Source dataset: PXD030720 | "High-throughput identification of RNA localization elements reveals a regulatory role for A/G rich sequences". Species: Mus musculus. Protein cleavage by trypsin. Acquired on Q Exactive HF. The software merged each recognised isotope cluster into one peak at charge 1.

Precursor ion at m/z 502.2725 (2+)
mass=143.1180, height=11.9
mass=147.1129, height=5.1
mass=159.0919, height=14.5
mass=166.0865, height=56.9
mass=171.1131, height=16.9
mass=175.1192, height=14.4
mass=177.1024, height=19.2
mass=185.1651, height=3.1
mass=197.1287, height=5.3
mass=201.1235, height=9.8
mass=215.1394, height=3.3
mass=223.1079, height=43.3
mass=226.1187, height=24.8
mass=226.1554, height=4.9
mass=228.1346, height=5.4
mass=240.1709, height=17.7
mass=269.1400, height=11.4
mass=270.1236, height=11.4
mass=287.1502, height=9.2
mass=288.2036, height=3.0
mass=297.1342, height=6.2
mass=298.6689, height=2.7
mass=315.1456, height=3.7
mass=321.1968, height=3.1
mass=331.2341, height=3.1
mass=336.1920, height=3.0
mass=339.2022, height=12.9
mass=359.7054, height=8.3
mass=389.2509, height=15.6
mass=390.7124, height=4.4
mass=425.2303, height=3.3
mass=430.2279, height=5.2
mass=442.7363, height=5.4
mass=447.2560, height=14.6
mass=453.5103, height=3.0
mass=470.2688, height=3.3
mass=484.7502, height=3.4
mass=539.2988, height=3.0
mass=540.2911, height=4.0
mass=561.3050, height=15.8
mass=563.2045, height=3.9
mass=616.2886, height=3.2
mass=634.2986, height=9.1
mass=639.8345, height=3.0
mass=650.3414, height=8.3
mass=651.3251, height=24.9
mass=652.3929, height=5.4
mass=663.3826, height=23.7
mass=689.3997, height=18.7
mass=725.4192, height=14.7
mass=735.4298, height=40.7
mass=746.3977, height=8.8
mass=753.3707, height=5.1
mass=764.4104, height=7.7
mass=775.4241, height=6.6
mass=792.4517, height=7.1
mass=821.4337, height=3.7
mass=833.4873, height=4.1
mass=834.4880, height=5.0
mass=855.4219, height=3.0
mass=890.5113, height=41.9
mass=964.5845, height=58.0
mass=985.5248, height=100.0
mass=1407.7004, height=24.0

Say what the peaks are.
y1 +F (166.0865); y2 +G (223.1079); y3 +L (336.1920); y5 +PQ (561.3050); y6 +K (689.3997); b2 +QW (315.1456); b4 +KP (540.2911); b2-H2O (297.1342); b3-H2O (425.2303); b5-H2O (650.3414); b5-NH3 (651.3251); b6-NH3 (764.4104); b7-NH3 (821.4337); a2 (287.1502); internal PQL (339.2022); imm. W (159.0919)

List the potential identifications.
QWKPQLGF
Confidence: confident

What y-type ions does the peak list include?
y1, y2, y3, y5 and y6.